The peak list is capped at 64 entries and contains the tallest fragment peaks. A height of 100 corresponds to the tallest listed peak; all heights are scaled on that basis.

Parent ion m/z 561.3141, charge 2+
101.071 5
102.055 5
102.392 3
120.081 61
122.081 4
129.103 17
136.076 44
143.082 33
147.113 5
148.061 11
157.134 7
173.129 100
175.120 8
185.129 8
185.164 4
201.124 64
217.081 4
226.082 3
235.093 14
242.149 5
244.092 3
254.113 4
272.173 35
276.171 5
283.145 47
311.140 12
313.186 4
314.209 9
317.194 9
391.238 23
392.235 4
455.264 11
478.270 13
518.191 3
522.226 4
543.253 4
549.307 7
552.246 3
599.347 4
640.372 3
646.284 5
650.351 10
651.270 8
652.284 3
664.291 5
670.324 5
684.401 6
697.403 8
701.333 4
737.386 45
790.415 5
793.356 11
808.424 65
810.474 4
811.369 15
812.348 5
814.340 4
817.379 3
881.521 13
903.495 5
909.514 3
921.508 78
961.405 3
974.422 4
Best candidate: TVIASTASPFK [likely, 80%]; TVLASTASPFK [unlikely, 15%]
I/L variants: identical fragment masses.
Ion assignments, taking the likeliest candidate: a2 = 173.129, y9 = 921.508, y8 = 808.424, b2 = 201.124, immonium F = 120.081, y7 = 737.386, y3 = 391.238, y1-H2O = 129.103, y4 = 478.270, y6 = 650.351, b3 = 314.209, int(IA) = 185.129, int(IA-CO) = 157.134, y5 = 549.307, y1 = 147.113, y9-H2O = 903.495, y2-H2O = 276.171, y8-H2O = 790.415

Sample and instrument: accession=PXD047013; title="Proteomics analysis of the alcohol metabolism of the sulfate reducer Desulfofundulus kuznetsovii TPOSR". The sample is from Desulfofundulus sp. TPOSR. Sample details: strain: TPOSR (DSM 110707); genome: GCF_011393055.1; material: cells; treatment: lactate (20 mM) as electron donor; time: mid-exponential phase. The proteins were cleaved with trypsin. Data were collected with HCD fragmentation on Orbitrap Exploris 480.